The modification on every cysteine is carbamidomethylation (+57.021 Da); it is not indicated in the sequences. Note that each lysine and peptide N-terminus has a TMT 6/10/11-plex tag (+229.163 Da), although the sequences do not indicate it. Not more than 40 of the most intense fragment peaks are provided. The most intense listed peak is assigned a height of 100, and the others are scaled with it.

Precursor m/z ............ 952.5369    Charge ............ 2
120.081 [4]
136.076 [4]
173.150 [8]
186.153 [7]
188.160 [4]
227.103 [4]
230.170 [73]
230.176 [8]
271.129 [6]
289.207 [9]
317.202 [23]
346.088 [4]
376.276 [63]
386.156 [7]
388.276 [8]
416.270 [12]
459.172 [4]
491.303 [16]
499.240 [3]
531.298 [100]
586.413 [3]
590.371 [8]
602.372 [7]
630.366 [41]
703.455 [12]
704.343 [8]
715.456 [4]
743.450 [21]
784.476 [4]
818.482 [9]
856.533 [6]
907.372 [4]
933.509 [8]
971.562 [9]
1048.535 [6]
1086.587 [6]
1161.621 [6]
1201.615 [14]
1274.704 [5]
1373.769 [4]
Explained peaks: 376.276 = y1 +K; 491.303 = y2 +D; 590.371 = y3 +V; 703.455 = y4 +L; 818.482 = y5 +D; 933.509 = y6 +D; 1048.535 = y7 +D; 1161.621 = y8 +L; 1274.704 = y9 +I; 1373.769 = y10 +V; 317.202 = b1 +S; 416.270 = b2 +V; 531.298 = b3 +D; 630.366 = b4 +V; 743.450 = b5 +I; 856.533 = b6 +L; 971.562 = b7 +D; 1086.587 = b8 +D; 1201.615 = b9 +D; 289.207 = a1; 388.276 = a2; 602.372 = a4; 715.456 = a5; 346.088 = int DDD; 459.172 = int LDDD; 230.170 = cleaved tag
Sequence: SVDVILDDDLVDK (confidence 0.99)
Chemical formula: C78[13C]8H144N16[15N]2O29; Mass error: +1.9 ppm; Intensity explained: 87%; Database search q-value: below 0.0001; Protein: DNA replication licensing factor MCM3 (MCM3, P25205); Location: 216-228; Residues the ladder does not order: none

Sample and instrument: The analysed material came from Homo sapiens. Sample details: run type: fraction series; material: cells; fraction: 2. Protease: trypsin. Instrument: Q Exactive HF, HCD.